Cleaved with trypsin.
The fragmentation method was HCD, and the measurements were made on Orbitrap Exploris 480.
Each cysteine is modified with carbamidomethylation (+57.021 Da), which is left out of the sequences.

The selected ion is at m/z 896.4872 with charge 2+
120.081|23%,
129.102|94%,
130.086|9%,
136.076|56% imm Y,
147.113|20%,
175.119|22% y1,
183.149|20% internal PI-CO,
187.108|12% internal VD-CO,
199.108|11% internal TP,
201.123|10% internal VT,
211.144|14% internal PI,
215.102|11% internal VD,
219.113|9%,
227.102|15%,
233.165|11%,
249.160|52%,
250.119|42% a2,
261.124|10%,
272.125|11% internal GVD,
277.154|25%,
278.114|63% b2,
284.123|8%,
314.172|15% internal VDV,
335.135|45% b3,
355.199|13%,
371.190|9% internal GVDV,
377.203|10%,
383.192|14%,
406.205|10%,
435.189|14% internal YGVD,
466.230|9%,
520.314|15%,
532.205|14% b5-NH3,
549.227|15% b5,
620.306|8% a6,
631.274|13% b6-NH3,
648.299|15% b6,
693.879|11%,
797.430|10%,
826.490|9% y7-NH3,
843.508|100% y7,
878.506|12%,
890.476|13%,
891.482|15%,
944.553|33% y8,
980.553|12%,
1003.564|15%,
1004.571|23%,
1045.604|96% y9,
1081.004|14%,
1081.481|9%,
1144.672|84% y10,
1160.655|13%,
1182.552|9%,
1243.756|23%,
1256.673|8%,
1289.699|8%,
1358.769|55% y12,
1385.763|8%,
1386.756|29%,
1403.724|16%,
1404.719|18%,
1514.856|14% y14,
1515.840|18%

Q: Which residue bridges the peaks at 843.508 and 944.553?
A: Spacing 101.045 -> threonine (T), residue mass 101.048.

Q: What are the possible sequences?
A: {"NYGVDVVTTPPIVVYR": 0.99}